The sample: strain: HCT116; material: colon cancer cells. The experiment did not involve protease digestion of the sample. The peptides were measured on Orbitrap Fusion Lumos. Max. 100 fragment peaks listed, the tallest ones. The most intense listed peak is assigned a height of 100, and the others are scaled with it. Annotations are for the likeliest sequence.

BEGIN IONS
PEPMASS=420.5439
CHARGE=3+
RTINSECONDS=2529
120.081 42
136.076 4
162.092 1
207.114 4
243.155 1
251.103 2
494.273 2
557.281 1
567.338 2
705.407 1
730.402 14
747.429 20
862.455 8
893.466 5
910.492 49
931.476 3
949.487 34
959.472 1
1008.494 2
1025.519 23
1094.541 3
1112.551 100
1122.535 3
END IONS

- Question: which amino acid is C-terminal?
  Tyrosine [Y].

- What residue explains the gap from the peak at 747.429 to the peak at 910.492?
  That is a gap of 163.063, so it matches tyrosine (Y) (residue mass 163.063).

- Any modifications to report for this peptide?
  No, none.

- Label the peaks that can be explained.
  y4 494.273, y6 747.429, y7 910.492, y8 1025.519, y9 1112.551, y6-17 730.402, y7-17 893.466, y8-17 1008.494, y9-18 1094.541, a2 207.114, imm F 120.081, imm Y 136.076

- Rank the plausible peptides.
  FSDYPRGVRY (prob. 99%)

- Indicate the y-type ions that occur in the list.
  y4, y6, y7, y8 and y9.

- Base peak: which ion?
  Assignment for m/z 1112.551: y9, i.e. the last 9 residues (SDYPRGVRY), charge 1+.

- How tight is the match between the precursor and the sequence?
  We calculate m/z 420.5438, so the error is +0.3 ppm.